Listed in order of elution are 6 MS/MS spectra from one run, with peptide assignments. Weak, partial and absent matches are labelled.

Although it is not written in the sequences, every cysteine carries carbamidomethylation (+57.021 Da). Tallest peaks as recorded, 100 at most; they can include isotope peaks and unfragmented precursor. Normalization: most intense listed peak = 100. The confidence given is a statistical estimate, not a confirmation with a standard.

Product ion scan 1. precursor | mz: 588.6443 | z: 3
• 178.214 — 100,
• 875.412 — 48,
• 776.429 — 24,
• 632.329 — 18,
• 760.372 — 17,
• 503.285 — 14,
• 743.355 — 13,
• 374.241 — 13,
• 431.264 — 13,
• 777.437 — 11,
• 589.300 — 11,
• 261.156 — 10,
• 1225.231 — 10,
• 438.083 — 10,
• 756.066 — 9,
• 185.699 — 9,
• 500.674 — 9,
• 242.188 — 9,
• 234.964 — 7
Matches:
1. IKEK[GG]YIDQEELNK	probable, 95%
2. IK[GG]EKYIDQEELNK	unlikely, 5%
Positional isomers that this scan does not fully resolve.
Annotated peaks for the leading candidate:
- b(2)+, 242.188
- y(2)+, 261.156
- y(3)+, 374.241
- y(4)+, 503.285
- y(5)+, 632.329
- y(6)-NH3+, 743.355
- y(6)+, 760.372
- b(5)+, 776.429
- b(5)+ isotope, 777.437
- y(7)+, 875.412

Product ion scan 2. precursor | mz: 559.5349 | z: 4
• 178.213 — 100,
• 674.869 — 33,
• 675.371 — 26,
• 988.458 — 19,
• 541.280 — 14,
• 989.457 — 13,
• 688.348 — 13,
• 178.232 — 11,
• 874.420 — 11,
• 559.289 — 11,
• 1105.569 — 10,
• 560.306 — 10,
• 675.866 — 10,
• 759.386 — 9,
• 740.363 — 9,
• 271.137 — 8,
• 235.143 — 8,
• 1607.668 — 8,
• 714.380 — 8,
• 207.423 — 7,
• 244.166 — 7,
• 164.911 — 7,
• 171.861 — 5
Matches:
1. ASLSK[GG]LGDVYVNDAFGTAHR	probable, 90%
Annotated peaks:
- a(3)+, 244.166
- y(5)+, 541.280
- y(6)+, 688.348
- y(7)+, 759.386
- y(8)+, 874.420
- y(9)+, 988.458
- y(9)+ isotope, 989.457

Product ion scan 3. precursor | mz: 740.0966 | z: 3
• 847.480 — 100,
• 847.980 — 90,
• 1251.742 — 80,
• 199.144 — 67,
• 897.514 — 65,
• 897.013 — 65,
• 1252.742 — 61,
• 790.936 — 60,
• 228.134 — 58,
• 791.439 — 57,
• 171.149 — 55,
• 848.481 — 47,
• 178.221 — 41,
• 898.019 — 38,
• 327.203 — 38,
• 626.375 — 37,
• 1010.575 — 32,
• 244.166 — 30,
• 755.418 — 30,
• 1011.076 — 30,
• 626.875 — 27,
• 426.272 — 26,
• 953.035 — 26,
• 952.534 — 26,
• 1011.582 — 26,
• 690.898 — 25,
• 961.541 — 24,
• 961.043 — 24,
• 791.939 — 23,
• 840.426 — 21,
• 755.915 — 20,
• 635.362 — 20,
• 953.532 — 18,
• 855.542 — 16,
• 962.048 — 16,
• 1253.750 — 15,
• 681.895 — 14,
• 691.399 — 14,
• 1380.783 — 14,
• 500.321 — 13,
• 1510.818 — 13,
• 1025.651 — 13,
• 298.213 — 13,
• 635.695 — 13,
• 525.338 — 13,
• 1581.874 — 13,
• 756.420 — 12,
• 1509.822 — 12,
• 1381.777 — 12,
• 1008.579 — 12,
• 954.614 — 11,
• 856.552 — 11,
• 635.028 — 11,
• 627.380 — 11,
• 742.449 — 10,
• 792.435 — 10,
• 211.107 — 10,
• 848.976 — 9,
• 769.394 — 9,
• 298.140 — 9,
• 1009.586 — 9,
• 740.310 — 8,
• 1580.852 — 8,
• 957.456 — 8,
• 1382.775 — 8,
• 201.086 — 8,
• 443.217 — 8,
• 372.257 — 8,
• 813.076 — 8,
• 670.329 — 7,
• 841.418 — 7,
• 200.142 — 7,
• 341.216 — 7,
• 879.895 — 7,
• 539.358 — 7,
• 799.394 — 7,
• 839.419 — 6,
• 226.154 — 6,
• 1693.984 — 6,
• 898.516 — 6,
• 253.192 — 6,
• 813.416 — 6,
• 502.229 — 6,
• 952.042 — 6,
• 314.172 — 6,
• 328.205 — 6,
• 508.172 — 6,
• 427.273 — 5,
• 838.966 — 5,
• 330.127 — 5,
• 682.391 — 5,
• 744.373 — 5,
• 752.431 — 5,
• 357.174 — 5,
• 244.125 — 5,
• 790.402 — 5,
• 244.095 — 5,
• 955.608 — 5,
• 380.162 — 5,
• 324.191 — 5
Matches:
1. VVVQVLAEEPEAVLK[GG]GAKPK	confident, 98%
Annotated peaks:
- a(2)+, 171.149
- b(2)+, 199.144
- int(AE), 201.086
- y(2)-H2O+, 226.154
- int(VQ), 228.134
- y(2)+, 244.166
- int(PEA), 298.140
- b(3)+, 298.213
- int(LAE), 314.172
- int(VVQ), 327.203
- int(VVQ) isotope, 328.205
- int(QVL), 341.216
- y(3)+, 372.257
- b(4)+, 426.272
- b(4)+ isotope, 427.273
- int(LAEE), 443.217
- y(5)+, 500.321
- b(5)+, 525.338
- y(11)++, 626.375
- y(11)++ isotope, 626.875
- y(11)++ 2nd isotope, 627.380
- y(12)-H2O++, 681.895
- y(12)-H2O++ isotope, 682.391
- y(12)++, 690.898
- y(12)++ isotope, 691.399
- int(PEAVLK[GG]), 752.431
- y(13)++, 755.418
- y(13)++ isotope, 755.915
- y(13)++ 2nd isotope, 756.420
- y(14)++, 790.936
- y(14)++ isotope, 791.439
- y(14)++ 2nd isotope, 791.939
- y(14)++ 3rd isotope, 792.435
- y(15)-NH3++, 838.966
- y(15)++, 847.480
- y(15)++ isotope, 847.980
- y(15)++ 2nd isotope, 848.481
- y(15)++ 3rd isotope, 848.976
- y(7)+, 855.542
- y(7)+ isotope, 856.552
- y(16)++, 897.013
- y(16)++ isotope, 897.514
- y(16)++ 2nd isotope, 898.019
- y(16)++ 3rd isotope, 898.516
- y(17)-H2O++, 952.042
- y(17)-NH3++, 952.534
- y(17)-NH3++ isotope, 953.035
- y(17)-NH3++ 2nd isotope, 953.532
- y(8)+, 954.614
- y(17)++, 961.043
- y(17)++ isotope, 961.541
- y(17)++ 2nd isotope, 962.048
- y(18)++, 1010.575
- y(18)++ isotope, 1011.076
- y(18)++ 2nd isotope, 1011.582
- y(9)+, 1025.651
- y(11)+, 1251.742
- y(11)+ isotope, 1252.742
- y(11)+ 2nd isotope, 1253.750
- y(12)+, 1380.783
- y(12)+ isotope, 1381.777
- y(12)+ 2nd isotope, 1382.775
- y(13)+, 1509.822
- y(13)+ isotope, 1510.818
- y(14)+, 1580.852

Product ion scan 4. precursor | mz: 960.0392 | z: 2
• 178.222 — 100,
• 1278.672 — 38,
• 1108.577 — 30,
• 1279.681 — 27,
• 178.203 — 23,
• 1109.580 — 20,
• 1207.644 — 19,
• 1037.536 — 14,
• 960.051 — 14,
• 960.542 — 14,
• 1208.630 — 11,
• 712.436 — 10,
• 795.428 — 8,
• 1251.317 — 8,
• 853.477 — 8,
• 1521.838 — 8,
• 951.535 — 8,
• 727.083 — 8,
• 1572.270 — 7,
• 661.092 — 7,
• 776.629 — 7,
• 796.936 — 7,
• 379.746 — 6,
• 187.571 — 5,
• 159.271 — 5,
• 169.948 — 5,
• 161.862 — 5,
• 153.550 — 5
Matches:
1. TLLAK[GG]AVANQTSATFLR	probable, 90%
Annotated peaks:
- b(6)+, 712.436
- y(7)+, 795.428
- precursor-NH3++, 951.535
- y(9)+, 1037.536
- y(10)+, 1108.577
- y(10)+ isotope, 1109.580
- y(11)+, 1207.644
- y(12)+, 1278.672
- y(12)+ isotope, 1279.681

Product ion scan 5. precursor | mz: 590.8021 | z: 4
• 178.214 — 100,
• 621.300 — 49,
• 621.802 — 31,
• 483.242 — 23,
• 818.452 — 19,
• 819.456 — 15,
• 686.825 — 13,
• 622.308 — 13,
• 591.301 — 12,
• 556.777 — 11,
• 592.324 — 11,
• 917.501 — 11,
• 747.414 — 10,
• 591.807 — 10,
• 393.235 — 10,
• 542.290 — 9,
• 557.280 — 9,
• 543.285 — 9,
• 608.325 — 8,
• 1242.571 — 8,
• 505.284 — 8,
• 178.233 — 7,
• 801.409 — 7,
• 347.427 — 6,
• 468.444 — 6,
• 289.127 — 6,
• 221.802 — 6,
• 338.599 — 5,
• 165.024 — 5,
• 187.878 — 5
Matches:
1. RVHVTQEDFEMAVAK[GG]VMQK	probable, 90%
Annotated peaks:
- b(3)+, 393.235
- b(8)++, 483.242
- y(4)+, 505.284
- b(9)++, 556.777
- b(9)++ isotope, 557.280
- b(10)++, 621.300
- b(10)++ isotope, 621.802
- b(10)++ 2nd isotope, 622.308
- b(11)++, 686.825
- y(5)+, 747.414
- y(6)+, 818.452
- y(6)+ isotope, 819.456

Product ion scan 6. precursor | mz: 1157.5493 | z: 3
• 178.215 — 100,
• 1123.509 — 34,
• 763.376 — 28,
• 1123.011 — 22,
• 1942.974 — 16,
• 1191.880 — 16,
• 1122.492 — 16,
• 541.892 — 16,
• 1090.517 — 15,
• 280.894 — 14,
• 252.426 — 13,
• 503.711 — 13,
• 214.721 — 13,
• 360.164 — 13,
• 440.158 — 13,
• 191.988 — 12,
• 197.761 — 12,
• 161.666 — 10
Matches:
1. LMDLDVEQLGIPEQEYSCVVK[GG]M[Oxidation]PSGEFAR	possible, 60%
2. anything else	possible, 40%
Annotated peaks:
- b(3)+, 360.164
- y(7)+, 763.376
- y(18)++, 1122.492

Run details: Sampled organism(s): Homo sapiens. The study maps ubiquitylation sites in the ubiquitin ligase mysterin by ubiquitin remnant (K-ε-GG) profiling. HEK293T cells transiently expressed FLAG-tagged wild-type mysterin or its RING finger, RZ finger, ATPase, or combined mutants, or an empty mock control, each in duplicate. Conditions of this sample: strain: HEK293T; material: cells; genotype: mysterin RING finger and RZ finger mutant (H4014N/H4509A) overexpression; extract: K-ε-GG ubiquitin remnant peptide enrichment. The proteins had been digested by trypsin. The spectra come from Orbitrap Fusion Lumos, and fragmentation was by HCD.